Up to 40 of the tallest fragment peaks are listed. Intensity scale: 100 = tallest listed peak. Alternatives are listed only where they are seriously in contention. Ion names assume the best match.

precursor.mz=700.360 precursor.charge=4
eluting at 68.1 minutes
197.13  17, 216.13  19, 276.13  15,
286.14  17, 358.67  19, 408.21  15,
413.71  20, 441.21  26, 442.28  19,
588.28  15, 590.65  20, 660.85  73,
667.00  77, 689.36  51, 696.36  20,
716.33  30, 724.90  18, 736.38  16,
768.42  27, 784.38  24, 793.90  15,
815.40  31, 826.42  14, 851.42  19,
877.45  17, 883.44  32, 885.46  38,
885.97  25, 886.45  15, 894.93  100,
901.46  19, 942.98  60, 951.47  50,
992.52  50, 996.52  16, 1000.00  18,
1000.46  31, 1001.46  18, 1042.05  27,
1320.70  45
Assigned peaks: {"int PV": 197.13, "int SK": 216.13, "int QF": 276.13, "y8^2": 413.71, "b5": 441.21, "b6": 588.28, "y17^3": 590.65, "y13^2": 660.85, "y7": 689.36, "b7": 716.33, "y14^2": 724.90, "y15^2": 768.42, "b8": 815.40, "y8": 826.42, "y25^3": 877.45, "y9": 883.44, "y18^2": 942.98, "y19^2": 992.52, "y10": 996.52, "y20^2": 1042.05, "y13": 1320.70}
Rank 1: PAGSQFQVVDSFSKPVQLGHGLEASGR 0.99
Chemical formula: C123H192N36O39
Theoretical neutral mass: 2797.4147 Da
Matched intensity: 53%
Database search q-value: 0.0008
Protein match: Ppx/GppA phosphatase (Pden_3989, A1B961)
Position in protein: 48-74
Order taken from the database: P1-A2, G3-Q5, S11-F12, P15-Q17, G21-R27

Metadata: The sample material stems from Paracoccus denitrificans SD1. Sample details: material: cells. Cleavage enzyme: trypsin. Fragment spectra were generated by HCD and measured on Orbitrap Exploris 480.